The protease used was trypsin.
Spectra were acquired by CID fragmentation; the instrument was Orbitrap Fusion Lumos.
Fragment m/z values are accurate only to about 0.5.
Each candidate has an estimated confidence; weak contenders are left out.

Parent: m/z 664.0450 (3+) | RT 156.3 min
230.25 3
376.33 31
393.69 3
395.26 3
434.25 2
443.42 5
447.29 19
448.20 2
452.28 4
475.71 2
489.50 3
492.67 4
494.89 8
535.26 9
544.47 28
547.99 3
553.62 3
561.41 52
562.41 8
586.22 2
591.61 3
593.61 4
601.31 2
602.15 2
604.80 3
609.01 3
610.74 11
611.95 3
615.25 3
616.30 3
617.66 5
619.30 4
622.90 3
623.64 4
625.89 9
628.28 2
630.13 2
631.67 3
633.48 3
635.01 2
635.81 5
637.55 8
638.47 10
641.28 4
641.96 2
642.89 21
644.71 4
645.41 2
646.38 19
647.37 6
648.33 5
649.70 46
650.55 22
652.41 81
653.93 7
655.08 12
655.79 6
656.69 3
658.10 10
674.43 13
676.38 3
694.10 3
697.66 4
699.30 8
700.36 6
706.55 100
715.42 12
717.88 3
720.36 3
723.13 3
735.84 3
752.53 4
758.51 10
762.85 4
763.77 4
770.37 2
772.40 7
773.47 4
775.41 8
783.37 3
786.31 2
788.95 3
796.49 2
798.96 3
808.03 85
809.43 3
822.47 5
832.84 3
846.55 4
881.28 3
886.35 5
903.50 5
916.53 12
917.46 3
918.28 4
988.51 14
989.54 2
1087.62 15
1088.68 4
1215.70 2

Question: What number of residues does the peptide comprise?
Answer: 14 residues in total.

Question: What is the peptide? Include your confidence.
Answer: [TMT6plex]-IDQLSSDVQTLNAK[TMT6plex] (99%)

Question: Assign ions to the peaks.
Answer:
  376.33 y1
  447.29 y2
  561.41 y3
  674.43 y4
  775.41 y5
  903.50 y6
  646.38 y10 2+
  988.51 b7
  1087.62 b8
  544.47 b8 2+
  1215.70 b9
  715.42 b11 2+
  808.03 b13 2+
  637.55 y10-H2O 2+
  535.26 b8-H2O 2+
  649.70 b10-H2O 2+
  706.55 b11-H2O 2+
  658.10 parent-H2O 3+
  448.20 y2 13C
  562.41 y3 13C
  989.54 b7 13C
  1088.68 b8 13C

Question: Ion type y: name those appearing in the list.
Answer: y1, y2, y3, y4, y5, y6 and y10.

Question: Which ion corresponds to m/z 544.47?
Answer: m/z 544.47 is due to b8 2+, that is, the first 8 residues (IDQLSSDV), charge 2+.

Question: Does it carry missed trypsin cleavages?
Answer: Zero.